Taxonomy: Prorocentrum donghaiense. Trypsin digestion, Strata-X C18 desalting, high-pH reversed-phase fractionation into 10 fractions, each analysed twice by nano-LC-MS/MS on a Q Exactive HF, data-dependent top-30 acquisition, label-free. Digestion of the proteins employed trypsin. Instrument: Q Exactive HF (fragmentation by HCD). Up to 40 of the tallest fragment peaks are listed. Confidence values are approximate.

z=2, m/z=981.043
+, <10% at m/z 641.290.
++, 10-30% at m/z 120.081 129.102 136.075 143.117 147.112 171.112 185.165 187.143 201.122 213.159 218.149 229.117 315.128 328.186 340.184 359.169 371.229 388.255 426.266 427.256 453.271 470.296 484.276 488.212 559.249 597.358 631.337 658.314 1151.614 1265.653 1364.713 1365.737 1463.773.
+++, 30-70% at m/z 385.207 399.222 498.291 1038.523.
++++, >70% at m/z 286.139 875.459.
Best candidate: GIDLVVVNLYPFNEAVAK
Conf.: very strong, 99%
Not ruled out: none found
Elemental formula: C92H145N21O26
Calculated monoisotopic mass: 1960.0670 Da
Share of listed intensity explained: 85%
Bonds covered: 13 of 17
Measured neutral mass: 1960.071 Da
Order not fixed by the main ion series: G1-I2, P11-F12, N13-E14, A15-V16
Peaks accounted for: 147.112 -> y(1); 218.149 -> y(2); 388.255 -> y(4); 631.337 -> y(6); 875.459 -> y(8); 1038.523 -> y(9); 1151.614 -> y(10); 1265.653 -> y(11); 1364.713 -> y(12); 1463.773 -> y(13); 171.112 -> b(2); 286.139 -> b(3); 399.222 -> b(4); 498.291 -> b(5); 597.358 -> b(6); 129.102 -> y(1)-H2O; 201.122 -> y(2)-NH3; 371.229 -> y(4)-NH3; 143.117 -> a(2); 470.296 -> a(5); 185.165 -> internal-LV-CO; 213.159 -> internal-LV; 229.117 -> internal-ID; 315.128 -> internal-NEA; 328.186 -> internal-DLV; 359.169 -> internal-PFN; 426.266 -> internal-VVNL; 427.256 -> internal-DLVV; 488.212 -> internal-PFNE; 559.249 -> internal-PFNEA; 658.314 -> internal-PFNEAV; 120.081 -> imm F; 136.075 -> imm Y